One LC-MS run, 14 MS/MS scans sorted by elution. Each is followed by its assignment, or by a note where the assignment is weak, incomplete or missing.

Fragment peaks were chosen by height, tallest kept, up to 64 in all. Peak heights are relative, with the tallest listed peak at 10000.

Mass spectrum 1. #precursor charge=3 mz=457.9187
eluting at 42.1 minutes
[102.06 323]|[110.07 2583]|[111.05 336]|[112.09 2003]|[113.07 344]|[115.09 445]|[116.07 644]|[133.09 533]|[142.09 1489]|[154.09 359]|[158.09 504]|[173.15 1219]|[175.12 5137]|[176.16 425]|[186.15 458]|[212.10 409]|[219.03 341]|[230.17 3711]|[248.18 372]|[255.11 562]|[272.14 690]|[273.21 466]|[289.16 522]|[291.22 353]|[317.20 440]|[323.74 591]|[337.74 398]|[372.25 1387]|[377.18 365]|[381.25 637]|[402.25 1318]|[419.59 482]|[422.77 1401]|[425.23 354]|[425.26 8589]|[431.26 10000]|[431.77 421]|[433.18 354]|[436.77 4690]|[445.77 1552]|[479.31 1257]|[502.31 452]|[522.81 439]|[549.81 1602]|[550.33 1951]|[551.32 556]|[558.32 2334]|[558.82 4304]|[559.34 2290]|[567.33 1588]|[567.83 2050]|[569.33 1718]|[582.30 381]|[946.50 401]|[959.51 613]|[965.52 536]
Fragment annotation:
y1: 175.12
y2: 289.16
y3: 402.25
b1: 317.20
b2++: 337.74
y1-NH3: 158.09
y2-NH3: 272.14
b3-H3PO4++: 372.25
b4-H3PO4++: 436.77
b6-H3PO4++: 550.33
p-H3PO4+++: 425.26
imm. E: 102.06
imm. R-NH3: 112.09
intact tag: 230.17
Candidate: [TMT6plex]-SK[TMT6plex]S[Phospho]EINR
Posterior probability: 90%
Lower-ranked matches: none
Monoisotopic mass: 1370.7325 Da
Explained intensity: 40%
Bonds covered: 5 of 6
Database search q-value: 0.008
From protein: Gamma-aminobutyric acid receptor subunit beta-3 (Gabrb3, P63080)
Organism: Mus musculus

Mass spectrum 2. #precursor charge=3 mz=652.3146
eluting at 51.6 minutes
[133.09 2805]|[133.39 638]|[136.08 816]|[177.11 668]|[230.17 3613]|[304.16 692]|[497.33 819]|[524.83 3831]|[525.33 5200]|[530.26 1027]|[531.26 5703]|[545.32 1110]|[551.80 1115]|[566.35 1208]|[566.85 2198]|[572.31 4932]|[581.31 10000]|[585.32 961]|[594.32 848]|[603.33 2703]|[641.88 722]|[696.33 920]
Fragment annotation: no ion series assigned
Candidate: no peptide assigned

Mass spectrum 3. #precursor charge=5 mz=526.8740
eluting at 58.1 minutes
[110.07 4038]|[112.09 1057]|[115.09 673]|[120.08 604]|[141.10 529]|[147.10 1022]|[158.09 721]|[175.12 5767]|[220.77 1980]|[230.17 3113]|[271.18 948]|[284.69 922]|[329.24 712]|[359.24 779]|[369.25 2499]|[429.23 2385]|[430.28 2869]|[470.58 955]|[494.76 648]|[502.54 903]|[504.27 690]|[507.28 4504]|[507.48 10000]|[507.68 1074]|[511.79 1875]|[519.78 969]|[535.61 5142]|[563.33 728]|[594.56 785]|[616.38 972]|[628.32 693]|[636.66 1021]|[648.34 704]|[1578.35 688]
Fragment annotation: no ion series assigned
Candidate: unidentified

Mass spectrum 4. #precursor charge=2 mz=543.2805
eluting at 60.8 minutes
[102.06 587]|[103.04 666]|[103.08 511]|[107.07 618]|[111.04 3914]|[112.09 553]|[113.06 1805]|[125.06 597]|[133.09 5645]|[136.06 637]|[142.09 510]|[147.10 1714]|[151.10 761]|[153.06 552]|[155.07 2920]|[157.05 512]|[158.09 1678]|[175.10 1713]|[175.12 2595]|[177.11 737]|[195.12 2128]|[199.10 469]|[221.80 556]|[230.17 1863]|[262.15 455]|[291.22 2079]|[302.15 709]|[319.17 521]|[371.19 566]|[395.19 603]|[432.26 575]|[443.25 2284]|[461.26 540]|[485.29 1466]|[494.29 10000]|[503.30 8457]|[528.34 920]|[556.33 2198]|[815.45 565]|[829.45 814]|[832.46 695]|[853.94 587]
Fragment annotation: no ion series assigned
Candidate: none found

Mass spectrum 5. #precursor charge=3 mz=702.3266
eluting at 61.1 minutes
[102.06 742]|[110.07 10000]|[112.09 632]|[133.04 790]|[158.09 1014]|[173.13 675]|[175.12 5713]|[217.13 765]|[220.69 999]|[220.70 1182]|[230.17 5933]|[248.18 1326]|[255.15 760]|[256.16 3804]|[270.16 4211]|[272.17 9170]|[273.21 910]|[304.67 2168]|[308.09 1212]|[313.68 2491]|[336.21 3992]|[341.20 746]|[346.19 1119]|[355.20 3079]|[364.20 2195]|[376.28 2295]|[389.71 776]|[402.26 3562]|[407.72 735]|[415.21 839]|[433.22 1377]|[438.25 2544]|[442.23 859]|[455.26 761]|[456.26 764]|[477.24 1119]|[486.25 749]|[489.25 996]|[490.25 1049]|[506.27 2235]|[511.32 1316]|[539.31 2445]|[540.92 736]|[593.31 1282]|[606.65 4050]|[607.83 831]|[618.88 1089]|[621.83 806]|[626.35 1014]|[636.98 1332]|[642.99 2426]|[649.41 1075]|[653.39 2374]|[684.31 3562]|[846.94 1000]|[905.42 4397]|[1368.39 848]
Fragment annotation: no ion series assigned
Candidate: no peptide assigned

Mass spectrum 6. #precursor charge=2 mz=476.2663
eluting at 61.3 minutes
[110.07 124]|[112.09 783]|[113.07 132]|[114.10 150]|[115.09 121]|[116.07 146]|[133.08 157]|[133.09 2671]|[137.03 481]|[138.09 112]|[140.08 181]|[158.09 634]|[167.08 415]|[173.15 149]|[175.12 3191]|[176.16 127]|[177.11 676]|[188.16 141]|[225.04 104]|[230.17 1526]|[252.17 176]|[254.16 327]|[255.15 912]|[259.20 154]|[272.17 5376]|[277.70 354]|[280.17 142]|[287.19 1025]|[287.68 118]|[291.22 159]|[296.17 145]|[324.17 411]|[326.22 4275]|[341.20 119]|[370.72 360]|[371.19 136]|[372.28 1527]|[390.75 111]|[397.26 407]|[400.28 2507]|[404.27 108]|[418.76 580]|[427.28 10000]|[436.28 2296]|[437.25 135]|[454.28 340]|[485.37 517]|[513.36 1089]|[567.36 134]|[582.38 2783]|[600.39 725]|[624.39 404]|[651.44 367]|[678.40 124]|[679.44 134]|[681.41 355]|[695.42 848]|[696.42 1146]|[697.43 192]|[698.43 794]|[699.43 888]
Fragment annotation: no ion series assigned
Candidate: unidentified

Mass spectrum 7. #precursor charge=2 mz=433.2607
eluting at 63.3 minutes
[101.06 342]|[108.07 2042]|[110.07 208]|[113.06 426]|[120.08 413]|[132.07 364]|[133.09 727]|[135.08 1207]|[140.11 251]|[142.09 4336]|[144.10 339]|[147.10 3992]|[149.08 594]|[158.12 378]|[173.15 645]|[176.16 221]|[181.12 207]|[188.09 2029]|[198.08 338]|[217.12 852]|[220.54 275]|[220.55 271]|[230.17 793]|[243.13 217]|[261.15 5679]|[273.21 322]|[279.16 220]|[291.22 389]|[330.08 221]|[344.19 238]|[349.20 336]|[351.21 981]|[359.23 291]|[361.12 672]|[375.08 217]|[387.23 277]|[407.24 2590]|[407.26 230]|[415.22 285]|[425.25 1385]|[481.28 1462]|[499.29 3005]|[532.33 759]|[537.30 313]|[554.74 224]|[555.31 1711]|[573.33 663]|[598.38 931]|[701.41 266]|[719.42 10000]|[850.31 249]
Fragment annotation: no ion series assigned
Candidate: none found

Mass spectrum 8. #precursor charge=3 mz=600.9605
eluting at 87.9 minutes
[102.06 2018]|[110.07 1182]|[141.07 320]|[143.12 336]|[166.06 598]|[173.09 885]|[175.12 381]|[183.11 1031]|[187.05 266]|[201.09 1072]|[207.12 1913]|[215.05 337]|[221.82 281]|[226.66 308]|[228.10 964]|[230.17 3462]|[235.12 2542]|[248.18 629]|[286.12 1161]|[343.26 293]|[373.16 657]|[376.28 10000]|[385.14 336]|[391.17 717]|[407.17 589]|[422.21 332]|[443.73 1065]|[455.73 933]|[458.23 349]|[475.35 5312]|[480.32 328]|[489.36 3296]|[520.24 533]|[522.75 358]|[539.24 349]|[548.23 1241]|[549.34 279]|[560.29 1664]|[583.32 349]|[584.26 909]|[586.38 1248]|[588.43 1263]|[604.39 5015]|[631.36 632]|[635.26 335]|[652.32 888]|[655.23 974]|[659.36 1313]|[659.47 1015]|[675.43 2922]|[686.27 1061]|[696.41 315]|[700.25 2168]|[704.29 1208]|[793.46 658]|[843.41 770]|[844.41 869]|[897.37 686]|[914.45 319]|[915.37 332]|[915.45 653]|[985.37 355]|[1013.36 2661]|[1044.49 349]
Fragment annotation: no ion series assigned
Candidate: no peptide assigned

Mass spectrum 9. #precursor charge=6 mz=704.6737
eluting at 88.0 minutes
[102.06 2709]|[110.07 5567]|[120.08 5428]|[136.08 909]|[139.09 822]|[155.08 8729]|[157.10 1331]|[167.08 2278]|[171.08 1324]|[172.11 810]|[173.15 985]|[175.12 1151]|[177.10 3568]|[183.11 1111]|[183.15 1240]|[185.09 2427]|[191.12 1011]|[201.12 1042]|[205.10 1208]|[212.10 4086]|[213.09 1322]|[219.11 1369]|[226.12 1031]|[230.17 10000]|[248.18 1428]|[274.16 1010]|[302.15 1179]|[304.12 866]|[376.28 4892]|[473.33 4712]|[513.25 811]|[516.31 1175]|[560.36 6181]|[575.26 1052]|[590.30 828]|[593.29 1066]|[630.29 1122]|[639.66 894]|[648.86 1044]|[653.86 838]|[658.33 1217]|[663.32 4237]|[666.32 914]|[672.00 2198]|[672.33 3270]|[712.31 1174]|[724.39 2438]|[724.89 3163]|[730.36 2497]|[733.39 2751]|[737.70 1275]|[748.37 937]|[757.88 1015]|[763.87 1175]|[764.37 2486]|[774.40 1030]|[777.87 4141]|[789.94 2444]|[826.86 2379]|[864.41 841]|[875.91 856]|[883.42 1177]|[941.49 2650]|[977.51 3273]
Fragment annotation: no ion series assigned
Candidate: no peptide assigned

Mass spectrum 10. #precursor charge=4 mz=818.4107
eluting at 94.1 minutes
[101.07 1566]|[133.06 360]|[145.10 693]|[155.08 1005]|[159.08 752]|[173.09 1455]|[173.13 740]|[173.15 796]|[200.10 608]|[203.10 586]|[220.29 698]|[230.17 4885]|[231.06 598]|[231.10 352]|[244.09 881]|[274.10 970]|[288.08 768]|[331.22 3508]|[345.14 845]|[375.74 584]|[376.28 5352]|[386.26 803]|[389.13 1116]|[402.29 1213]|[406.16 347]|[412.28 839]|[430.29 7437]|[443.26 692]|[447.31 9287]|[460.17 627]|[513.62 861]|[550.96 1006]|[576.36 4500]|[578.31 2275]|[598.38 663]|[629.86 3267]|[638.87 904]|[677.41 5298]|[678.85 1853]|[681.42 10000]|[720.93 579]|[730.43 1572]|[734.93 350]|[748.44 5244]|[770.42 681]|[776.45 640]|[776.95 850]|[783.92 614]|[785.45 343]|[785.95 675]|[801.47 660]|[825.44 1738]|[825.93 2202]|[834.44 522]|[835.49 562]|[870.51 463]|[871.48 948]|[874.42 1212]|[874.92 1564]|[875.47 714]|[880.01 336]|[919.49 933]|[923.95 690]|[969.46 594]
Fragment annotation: no ion series assigned
Candidate: unknown

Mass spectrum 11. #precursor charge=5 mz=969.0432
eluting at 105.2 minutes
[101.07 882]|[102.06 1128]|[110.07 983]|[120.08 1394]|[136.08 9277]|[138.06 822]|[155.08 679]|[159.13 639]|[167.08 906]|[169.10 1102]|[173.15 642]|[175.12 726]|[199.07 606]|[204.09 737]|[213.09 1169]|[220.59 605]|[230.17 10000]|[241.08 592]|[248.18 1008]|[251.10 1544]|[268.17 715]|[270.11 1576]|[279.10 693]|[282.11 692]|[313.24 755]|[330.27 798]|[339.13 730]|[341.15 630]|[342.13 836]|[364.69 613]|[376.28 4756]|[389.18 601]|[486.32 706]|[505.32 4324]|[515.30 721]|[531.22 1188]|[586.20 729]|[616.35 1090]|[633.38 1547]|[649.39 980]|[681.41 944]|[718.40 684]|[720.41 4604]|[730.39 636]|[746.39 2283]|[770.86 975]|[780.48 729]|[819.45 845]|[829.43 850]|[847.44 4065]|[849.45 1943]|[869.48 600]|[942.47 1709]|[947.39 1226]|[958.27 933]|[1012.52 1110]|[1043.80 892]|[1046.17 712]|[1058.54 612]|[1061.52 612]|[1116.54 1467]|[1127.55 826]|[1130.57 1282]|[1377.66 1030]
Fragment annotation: no ion series assigned
Candidate: no reliable match

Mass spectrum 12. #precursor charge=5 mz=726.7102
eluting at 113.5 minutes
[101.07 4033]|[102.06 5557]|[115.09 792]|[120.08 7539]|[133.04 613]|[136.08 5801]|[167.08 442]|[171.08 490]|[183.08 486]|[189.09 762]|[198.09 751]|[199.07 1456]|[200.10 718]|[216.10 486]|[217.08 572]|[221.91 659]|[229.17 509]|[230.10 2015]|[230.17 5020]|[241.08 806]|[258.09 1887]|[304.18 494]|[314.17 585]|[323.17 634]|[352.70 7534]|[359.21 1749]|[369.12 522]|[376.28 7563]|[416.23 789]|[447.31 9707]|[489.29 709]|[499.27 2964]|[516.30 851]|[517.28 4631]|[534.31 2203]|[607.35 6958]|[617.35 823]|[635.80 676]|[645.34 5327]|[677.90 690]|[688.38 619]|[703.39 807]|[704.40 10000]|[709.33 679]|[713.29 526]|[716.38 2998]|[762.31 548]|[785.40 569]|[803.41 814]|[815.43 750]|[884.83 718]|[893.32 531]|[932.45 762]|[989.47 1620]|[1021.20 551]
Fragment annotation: no ion series assigned
Candidate: none found

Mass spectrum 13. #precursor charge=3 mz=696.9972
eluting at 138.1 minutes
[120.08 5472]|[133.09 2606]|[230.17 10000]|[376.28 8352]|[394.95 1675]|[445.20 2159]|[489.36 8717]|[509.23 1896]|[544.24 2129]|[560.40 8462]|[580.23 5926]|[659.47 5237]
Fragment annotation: no ion series assigned
Candidate: no peptide assigned

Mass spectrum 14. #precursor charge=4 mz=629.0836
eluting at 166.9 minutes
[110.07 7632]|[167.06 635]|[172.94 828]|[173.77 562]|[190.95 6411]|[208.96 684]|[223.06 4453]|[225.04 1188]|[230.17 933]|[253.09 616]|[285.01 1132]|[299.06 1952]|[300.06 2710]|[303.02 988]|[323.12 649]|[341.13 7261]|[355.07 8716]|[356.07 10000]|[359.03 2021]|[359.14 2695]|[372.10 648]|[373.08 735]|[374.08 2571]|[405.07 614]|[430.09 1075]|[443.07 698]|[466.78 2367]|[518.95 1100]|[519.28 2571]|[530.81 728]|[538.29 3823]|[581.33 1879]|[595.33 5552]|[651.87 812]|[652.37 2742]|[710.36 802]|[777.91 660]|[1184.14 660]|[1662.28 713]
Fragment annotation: no ion series assigned
Candidate: unknown

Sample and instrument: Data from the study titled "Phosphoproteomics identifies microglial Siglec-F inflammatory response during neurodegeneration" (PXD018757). Sample from Mus musculus. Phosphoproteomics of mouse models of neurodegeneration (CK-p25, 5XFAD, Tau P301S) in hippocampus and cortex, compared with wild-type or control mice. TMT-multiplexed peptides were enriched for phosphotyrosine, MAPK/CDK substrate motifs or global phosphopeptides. Sample details: method: TMT labelled, phosphopeptide enrichment, LC-MS/MS. The sample was digested using trypsin. Fragmentation method: HCD.